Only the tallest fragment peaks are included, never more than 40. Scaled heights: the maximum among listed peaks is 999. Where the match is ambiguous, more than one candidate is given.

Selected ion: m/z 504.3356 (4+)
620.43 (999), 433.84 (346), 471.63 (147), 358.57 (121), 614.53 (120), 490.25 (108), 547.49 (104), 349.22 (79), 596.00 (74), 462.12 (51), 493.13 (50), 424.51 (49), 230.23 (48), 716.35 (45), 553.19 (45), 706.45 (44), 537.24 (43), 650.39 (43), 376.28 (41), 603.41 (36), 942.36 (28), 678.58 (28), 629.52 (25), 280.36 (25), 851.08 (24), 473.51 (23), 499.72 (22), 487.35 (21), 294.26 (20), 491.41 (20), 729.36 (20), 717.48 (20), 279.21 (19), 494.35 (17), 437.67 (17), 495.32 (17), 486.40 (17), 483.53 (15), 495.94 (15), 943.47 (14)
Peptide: (tmt)-K(tmt)QK(tmt)PELLNK(tmt) (prob. 0.99)
Mods: a TMT 6/10/11-plex tag on the N-terminus, a TMT 6/10/11-plex tag on K1, a TMT 6/10/11-plex tag on K3 and a TMT 6/10/11-plex tag on K9 | Precursor mass error: +0.6 ppm | Share of listed intensity explained: 36% | Bonds covered: 5 of 8 | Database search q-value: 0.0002 | Protein match: FACT complex subunit SPT16 (SUPT16H, Q9Y5B9) | Residues: 335-343 | Species: Homo sapiens
Annotation: 358.57: y4^2+ or b2^2+, 376.28: y1, 433.84: b5^3+, 471.63: y6^2+ or b6^3+, 490.25: y2, 491.41: y2 M+1, 547.49: b8^3+, 603.41: y3, 706.45: b6^2+, 716.35: y4, 717.48: y4 M+1, 942.36: y6, 943.47: y6 M+1

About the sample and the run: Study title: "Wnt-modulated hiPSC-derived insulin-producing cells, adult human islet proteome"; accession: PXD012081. The sample is from Homo sapiens. Sample details: run type: fraction series; material: hiPSC-derived pancreatic endocrine cells and adult pancreatic islets (mixed in TMT pool); extract: basic pH reversed-phase peptide fraction. Cleaved with trypsin. Peptides were fragmented with CID and the spectra were recorded on Orbitrap Fusion. Fragment m/z values are accurate only to about 0.5.